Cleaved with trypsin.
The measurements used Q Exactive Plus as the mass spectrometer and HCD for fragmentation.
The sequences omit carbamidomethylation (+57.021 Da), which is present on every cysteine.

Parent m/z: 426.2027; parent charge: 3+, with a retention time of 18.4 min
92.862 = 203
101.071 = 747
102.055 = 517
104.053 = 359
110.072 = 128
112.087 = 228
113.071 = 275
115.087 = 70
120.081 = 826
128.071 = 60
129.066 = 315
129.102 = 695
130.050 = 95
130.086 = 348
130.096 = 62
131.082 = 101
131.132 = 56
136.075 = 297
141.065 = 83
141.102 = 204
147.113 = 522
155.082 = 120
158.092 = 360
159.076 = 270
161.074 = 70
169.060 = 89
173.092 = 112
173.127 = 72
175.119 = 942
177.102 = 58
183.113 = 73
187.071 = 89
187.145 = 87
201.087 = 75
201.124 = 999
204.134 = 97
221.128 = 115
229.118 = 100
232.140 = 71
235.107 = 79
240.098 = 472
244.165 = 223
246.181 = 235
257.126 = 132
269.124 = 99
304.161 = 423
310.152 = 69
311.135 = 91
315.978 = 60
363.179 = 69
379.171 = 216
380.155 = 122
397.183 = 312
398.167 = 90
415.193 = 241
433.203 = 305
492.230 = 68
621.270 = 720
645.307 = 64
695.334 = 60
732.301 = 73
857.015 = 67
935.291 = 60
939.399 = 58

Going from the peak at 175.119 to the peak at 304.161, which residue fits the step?
Delta = 129.042; match: glutamate (E) (residue mass 129.043).

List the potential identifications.
QQASIQGMEER (0.99)

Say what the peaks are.
* 175.119 = y1
* 101.071 = a1
* 621.270 = y5
* 102.055 = imm. E
* 240.098 = b2-NH3
* 304.161 = y2
* 158.092 = y1-NH3
* 104.053 = imm. M
* 397.183 = b4-H2O
* 433.203 = y3
* 415.193 = b4
* 112.087 = imm. R-NH3
* 257.126 = b2
* 311.135 = y5^2
* 398.167 = b4-NH3
* 732.301 = y6-NH3
* 310.152 = b3-H2O

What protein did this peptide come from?
Methanol dehydrogenase [cytochrome c] subunit 2 (LMG27198_46110, A0A9W6LUL7, Methylocystis echinoides), residues 63 to 73.